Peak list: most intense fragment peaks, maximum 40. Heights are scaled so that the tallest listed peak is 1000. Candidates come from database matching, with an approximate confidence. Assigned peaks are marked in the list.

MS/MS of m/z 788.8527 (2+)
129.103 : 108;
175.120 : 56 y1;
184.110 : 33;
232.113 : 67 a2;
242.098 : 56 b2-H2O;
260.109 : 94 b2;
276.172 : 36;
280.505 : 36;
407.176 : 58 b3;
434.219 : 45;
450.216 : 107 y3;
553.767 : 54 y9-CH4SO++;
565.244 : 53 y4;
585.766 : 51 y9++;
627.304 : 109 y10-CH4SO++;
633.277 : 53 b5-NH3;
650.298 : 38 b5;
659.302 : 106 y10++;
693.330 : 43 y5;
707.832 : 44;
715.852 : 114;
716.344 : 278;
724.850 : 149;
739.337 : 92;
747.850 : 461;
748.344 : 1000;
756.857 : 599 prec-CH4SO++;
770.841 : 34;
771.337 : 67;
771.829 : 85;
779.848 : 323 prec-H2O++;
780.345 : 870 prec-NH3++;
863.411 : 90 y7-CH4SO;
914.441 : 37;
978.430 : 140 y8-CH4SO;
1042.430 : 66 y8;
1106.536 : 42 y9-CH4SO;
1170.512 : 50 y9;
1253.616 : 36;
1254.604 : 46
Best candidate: QMFKDM[+15.9949]SKDM[+15.9949]QR [almost certain, 99%]
Chemical formula: C63H105N19O22S3
Calculated monoisotopic mass: 1575.6844 Da
Matched intensity: 54%
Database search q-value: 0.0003
Source protein: Ferritin-related protein (DEACI_2402, A0A8S0WP70)
Location: 35-46
Species: Acididesulfobacillus acetoxydans
Precursor neutral mass: 1575.691 Da
Residues the ladder does not order: Q1-M2, M6-S7, M10-Q11

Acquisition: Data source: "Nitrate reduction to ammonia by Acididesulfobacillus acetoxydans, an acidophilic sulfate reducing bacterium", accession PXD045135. The sample under study is from Acididesulfobacillus acetoxydans. Sample details: strain: DSM 29876; material: cells; medium: anoxic basal medium with glycerol and yeast extract; time: mid-exponential phase; treatment: sulfate as electron acceptor (20 mM sulfate). Cleavage enzyme: trypsin. Instrument: Orbitrap Exploris 480 (fragmentation by HCD).